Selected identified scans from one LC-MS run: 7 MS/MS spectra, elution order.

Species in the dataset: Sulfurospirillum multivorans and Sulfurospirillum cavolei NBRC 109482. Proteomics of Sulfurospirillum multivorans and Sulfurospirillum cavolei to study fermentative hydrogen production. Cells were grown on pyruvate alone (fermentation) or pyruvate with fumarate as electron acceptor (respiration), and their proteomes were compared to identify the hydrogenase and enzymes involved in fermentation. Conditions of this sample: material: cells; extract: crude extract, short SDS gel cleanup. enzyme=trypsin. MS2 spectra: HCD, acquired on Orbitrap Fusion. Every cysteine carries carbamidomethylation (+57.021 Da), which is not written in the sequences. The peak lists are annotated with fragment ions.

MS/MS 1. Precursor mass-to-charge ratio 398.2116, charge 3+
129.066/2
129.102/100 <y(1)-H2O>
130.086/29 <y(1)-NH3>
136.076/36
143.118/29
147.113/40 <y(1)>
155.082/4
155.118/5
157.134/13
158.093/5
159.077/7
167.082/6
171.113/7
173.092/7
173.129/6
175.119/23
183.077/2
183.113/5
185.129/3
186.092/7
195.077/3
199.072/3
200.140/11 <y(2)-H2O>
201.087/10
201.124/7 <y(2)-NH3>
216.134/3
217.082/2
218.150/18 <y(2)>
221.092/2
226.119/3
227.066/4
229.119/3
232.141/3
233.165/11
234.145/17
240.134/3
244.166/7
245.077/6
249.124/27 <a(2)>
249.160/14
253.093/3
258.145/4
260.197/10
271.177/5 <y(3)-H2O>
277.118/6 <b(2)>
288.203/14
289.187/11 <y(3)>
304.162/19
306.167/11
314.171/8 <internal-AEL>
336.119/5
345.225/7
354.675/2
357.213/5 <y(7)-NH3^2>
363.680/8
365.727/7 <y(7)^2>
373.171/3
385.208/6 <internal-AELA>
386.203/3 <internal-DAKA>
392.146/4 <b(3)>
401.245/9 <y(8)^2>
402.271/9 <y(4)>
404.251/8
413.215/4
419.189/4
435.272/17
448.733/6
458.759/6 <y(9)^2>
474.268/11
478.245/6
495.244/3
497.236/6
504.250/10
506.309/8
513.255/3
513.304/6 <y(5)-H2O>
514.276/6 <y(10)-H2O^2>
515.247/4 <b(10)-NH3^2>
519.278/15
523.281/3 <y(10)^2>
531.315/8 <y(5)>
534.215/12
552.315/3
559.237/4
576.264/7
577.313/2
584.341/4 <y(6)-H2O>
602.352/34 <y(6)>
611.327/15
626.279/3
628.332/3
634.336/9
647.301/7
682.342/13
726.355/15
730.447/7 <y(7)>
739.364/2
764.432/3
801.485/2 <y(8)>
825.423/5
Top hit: FEDAKAELAAK
Match probability: 99%
Intensity explained: 41%; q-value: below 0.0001; Observed mass: 1191.613 Da
Probably mixed in: AVEAVDHELGR, 3+, precursor 399.21. Ions: b(2) 171.113, y(1) 175.119, y(2) 232.141, y(3) 345.225, y(4) 474.268, y(5) 611.327, y(6) 726.355, y(7) 825.423

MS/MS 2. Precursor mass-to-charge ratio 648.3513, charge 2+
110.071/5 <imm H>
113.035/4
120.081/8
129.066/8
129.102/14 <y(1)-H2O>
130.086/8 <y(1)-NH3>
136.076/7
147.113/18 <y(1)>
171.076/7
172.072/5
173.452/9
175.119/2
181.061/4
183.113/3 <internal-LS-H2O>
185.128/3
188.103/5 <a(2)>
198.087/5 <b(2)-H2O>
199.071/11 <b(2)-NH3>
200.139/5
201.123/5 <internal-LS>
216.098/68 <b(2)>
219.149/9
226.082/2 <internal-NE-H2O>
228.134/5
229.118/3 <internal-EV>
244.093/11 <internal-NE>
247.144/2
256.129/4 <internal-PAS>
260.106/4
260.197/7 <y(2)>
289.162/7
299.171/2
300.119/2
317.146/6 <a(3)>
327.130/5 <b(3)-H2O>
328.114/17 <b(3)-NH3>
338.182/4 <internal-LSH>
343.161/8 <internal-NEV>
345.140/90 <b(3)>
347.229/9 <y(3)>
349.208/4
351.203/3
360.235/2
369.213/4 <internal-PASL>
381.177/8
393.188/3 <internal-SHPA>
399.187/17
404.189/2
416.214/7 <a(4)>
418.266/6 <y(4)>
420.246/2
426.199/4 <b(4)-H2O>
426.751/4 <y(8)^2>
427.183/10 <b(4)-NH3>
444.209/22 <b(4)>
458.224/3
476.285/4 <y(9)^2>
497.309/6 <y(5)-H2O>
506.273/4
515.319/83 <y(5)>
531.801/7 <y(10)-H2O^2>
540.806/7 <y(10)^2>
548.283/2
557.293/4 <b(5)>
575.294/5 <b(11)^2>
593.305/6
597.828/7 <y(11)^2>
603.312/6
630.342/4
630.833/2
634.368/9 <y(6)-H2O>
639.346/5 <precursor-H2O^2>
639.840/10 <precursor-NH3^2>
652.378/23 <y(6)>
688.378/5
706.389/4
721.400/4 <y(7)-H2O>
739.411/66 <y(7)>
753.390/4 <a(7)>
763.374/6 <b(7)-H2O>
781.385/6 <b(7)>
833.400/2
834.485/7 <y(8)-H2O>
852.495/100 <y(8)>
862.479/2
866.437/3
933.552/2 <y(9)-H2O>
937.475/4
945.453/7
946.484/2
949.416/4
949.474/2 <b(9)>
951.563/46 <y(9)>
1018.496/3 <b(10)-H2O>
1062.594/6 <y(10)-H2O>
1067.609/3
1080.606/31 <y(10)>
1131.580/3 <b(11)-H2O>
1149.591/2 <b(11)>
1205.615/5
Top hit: TNEVLSHPASLK
Match probability: 99%
Intensity explained: 80%; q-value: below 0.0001; Observed mass: 1294.688 Da

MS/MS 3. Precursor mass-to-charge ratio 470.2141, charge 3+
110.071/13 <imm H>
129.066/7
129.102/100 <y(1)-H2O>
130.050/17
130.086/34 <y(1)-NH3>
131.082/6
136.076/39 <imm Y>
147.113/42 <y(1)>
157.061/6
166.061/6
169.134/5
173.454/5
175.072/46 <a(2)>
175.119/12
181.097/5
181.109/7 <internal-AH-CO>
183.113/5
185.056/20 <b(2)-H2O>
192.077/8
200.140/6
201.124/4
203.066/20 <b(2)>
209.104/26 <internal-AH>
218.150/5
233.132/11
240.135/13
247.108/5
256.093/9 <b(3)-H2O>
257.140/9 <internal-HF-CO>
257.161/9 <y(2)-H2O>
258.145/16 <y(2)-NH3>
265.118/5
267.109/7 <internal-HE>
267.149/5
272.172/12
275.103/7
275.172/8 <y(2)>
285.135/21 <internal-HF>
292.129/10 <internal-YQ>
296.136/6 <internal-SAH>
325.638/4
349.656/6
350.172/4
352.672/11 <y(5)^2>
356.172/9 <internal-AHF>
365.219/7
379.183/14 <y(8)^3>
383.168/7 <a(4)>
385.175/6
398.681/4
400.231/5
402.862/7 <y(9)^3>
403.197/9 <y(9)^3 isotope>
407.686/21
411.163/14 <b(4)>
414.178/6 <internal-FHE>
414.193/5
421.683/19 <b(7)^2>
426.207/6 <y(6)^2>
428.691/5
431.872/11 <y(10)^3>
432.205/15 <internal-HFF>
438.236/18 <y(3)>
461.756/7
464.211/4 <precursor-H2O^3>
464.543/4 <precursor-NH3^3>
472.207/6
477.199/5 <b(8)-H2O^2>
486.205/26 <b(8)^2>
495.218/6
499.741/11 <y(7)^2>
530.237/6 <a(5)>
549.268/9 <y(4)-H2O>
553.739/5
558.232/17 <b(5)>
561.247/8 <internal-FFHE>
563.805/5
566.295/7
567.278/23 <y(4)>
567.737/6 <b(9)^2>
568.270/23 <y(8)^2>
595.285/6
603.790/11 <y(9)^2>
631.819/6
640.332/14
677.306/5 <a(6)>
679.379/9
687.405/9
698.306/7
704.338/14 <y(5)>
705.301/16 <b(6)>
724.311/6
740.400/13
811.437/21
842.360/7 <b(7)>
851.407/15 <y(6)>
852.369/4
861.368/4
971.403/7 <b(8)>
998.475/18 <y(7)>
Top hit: DSAHFFHEYQK
Match probability: 99%
Intensity explained: 70%; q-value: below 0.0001; Observed mass: 1407.620 Da

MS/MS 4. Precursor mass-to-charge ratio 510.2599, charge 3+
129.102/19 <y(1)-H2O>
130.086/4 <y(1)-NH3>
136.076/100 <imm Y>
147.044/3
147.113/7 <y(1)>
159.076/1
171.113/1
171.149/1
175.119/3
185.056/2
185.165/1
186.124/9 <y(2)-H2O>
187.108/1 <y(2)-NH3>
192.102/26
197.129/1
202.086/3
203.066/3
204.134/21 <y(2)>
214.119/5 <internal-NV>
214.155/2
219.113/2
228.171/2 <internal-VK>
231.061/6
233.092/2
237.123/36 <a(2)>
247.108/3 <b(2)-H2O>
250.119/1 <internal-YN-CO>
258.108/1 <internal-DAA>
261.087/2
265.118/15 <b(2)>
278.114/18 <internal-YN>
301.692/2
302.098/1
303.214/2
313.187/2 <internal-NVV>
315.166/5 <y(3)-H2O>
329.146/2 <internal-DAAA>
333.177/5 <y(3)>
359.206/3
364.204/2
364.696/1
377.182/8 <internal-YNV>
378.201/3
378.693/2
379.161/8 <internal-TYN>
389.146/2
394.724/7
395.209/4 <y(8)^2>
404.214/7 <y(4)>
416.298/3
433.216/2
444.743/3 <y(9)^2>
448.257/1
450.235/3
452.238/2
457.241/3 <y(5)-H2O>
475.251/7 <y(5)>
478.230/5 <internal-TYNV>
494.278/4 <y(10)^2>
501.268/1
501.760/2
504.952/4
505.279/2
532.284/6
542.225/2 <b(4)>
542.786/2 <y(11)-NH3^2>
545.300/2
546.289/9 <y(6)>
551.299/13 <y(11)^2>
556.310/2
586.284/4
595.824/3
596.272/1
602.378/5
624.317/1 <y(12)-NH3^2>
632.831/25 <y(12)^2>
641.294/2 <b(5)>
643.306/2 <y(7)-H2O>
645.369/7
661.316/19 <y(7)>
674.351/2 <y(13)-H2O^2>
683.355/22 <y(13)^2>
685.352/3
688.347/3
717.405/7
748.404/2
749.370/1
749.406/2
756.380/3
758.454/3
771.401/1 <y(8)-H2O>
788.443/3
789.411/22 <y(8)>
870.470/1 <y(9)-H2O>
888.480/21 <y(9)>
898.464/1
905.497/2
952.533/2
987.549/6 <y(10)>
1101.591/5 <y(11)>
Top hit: YTYNVVKDAAAEGK
Match probability: 99%
Intensity explained: 73%; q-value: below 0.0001; Observed mass: 1527.758 Da
Probably mixed in: QLVTHGHILVNGSR, 3+, precursor 510.96. Ions: y(1) 175.119, y(4) 433.216, y(5) 532.284, y(6) 645.369, y(7) 758.454, y(9) 952.533

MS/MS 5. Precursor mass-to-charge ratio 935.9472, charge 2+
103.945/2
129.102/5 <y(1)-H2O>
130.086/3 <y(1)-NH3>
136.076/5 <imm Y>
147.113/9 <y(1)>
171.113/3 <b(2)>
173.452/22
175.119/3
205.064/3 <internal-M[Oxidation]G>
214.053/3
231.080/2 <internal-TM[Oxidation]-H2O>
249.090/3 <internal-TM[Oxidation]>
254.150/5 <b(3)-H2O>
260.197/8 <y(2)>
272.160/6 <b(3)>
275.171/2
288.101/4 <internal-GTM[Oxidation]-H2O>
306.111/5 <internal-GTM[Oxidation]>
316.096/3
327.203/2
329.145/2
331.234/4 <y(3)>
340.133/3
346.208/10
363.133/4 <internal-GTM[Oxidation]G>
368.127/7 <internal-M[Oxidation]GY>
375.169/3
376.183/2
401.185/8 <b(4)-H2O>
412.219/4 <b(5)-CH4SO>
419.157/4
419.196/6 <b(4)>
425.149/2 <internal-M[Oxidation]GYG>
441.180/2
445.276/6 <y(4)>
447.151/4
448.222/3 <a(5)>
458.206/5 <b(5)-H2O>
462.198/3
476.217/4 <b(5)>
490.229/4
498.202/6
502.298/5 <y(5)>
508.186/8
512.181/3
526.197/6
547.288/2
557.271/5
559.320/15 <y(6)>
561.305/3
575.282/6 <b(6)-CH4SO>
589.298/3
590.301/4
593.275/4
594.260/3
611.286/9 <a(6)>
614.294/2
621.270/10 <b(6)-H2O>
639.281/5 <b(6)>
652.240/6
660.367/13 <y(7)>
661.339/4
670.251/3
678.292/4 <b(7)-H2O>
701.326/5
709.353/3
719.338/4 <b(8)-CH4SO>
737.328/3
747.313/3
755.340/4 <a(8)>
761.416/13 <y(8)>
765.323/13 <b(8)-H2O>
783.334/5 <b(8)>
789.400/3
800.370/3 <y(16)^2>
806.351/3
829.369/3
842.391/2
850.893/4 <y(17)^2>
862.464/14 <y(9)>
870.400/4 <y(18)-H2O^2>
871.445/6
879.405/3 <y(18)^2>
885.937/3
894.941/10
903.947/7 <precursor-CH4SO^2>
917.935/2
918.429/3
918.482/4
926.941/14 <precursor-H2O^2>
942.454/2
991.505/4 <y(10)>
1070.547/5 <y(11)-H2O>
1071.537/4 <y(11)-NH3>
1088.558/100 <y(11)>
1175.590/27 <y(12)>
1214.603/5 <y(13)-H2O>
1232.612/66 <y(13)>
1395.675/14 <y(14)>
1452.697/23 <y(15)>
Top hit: IGTM[Oxidation]GYGSPETTTGGNALK
Match probability: 99%
Intensity explained: 73%; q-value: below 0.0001; Observed mass: 1869.880 Da

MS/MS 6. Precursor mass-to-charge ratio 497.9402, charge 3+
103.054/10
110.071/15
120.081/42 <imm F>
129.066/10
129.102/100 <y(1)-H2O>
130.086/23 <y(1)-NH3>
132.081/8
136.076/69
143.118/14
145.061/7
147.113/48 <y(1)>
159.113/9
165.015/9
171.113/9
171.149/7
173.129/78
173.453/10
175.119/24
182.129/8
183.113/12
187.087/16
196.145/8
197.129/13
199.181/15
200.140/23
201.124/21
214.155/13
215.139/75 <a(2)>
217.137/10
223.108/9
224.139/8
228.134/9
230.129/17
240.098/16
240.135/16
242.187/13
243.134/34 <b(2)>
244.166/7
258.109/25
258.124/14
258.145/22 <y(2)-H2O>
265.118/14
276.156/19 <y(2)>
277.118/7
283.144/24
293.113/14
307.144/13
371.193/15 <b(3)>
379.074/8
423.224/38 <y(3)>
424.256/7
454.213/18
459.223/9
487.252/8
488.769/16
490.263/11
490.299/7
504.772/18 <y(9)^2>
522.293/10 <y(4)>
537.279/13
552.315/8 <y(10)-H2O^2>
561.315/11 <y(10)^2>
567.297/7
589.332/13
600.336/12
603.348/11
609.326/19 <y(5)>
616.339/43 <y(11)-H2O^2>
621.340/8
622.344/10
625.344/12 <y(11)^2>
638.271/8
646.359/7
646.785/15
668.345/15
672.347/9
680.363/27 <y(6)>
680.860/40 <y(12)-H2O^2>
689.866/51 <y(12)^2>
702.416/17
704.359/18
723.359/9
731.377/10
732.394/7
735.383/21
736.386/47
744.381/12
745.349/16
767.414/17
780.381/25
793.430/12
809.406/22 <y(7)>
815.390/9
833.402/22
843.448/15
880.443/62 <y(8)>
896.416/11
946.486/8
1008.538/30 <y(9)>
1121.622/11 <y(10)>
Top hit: IEQLKAEASVFEK
Match probability: 99%
Intensity explained: 41%; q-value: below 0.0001; Observed mass: 1490.799 Da

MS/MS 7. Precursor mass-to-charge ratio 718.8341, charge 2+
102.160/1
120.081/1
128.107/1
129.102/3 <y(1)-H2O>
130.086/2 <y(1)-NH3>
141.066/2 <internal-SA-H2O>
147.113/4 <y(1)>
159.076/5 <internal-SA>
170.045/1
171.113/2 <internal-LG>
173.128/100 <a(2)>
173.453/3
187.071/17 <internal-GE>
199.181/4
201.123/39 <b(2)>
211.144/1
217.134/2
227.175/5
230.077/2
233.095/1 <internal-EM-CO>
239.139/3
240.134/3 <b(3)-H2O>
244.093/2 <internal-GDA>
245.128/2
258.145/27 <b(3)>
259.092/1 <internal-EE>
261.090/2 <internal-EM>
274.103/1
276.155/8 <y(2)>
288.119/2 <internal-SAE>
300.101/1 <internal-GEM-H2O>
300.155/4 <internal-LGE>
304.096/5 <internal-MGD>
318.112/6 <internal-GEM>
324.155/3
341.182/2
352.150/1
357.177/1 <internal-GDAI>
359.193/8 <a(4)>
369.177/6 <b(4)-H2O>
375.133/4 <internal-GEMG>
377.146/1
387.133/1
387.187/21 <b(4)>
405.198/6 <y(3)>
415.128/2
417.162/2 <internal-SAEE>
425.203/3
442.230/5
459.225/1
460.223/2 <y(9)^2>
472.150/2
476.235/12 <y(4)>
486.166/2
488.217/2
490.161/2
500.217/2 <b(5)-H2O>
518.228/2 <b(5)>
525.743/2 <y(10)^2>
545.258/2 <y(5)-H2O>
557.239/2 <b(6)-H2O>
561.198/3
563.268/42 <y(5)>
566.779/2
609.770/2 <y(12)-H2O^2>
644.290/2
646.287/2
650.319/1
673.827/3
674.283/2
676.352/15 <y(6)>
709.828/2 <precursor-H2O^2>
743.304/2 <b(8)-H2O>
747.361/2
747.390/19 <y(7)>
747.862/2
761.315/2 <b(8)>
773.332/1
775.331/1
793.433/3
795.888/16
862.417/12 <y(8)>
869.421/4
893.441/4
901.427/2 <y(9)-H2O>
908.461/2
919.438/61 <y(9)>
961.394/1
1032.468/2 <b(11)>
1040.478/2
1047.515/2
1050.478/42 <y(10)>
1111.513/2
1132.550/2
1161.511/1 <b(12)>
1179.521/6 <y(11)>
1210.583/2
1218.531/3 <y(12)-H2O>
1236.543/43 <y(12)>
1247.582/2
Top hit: SLGEMGDAISAEEK
Match probability: 99%
Intensity explained: 82%; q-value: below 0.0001; Observed mass: 1435.654 Da